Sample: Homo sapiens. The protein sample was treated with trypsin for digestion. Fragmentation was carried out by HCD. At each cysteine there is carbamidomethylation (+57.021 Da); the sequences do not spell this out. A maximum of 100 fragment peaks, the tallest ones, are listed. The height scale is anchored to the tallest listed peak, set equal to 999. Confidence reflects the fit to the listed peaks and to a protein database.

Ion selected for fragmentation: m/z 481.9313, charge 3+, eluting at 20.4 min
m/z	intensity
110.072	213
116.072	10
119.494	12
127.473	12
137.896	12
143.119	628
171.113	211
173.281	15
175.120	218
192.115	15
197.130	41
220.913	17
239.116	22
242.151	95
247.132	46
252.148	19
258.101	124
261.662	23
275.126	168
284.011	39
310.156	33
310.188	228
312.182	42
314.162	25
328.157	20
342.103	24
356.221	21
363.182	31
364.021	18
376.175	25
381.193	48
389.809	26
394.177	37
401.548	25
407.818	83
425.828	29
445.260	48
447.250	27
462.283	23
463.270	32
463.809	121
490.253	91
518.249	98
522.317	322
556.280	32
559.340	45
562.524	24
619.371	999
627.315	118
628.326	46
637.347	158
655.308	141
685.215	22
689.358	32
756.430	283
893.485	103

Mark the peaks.
175.120 y1+, 312.182 y2+, 522.317 y4+, 261.662 y4++, 619.371 y5+, 310.188 y5++, 756.430 y6+, 893.485 y7+, 447.250 y7++, 401.548 y10+++, 171.113 b2+, 242.151 b3+, 143.119 a2+, 239.116 TH internal, 247.132 HH-CO internal, 275.126 HH internal, 376.175 THH internal, 445.260 HPPL internal, 110.072 H immonium

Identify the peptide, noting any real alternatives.
GLAATHHHPPLHR
Estimated confidence: 99%